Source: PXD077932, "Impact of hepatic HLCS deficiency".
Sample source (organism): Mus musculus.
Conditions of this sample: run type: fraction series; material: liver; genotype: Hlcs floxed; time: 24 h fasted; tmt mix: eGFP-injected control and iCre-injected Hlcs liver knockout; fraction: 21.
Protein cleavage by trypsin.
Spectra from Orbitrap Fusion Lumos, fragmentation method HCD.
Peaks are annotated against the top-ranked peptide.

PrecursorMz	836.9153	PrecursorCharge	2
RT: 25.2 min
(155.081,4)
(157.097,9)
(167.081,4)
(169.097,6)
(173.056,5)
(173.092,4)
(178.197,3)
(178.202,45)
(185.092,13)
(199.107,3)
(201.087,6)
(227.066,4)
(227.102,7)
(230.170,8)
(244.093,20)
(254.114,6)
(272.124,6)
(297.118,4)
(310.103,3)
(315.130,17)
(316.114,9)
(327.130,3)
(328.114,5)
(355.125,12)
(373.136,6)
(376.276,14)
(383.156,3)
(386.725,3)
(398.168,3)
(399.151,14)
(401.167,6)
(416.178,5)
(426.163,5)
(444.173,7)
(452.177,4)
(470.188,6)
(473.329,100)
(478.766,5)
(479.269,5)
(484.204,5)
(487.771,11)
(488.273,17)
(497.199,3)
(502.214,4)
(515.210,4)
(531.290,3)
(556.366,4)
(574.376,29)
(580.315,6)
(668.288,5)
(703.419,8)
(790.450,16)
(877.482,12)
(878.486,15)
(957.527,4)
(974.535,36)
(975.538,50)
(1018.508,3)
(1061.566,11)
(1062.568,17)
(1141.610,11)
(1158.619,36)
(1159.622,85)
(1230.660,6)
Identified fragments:
  376.276 y1 +K(tmt)
  473.329 y2 +P
  574.376 y3 +T
  703.419 y4 +E
  790.450 y5 +S
  877.482 y6 +S
  974.535 y7 +P
  487.771 y7++
  1061.566 y8 +S
  531.290 y8++
  1158.619 y9 +P
  201.087 b2 +AE
  316.114 b3 +D
  373.136 b4 +G
  444.173 b5 +A
  515.210 b6 +A
  556.366 y3-H2O
  478.766 y7-H2O++
  355.125 b4-H2O
  426.163 b5-H2O
  497.199 b6-H2O
  173.092 a2
  416.178 a5
  157.097 PS-CO internal
  167.081 PS-H2O internal
  169.097 AP internal
  173.056 DG internal
  185.092 PS internal
  199.107 TP internal
  244.093 DGA internal
  254.114 SPS-H2O internal
  272.124 SPS internal
  315.130 DGAA internal
  401.167 PSSE internal
  502.214 PSSET internal
  230.170 whole tag
  479.269 y7-H2O++ isotope
ID: AEDGAAPSPSSETPK(tmt) (99%)
Modifications: a TMT 6/10/11-plex tag on K15; Theoretical neutral mass: 1671.8154 Da; Mass error: +0.4 ppm; Explained intensity: 58%; Cleavages seen: 13 of 14; Observed mass: 1671.816 Da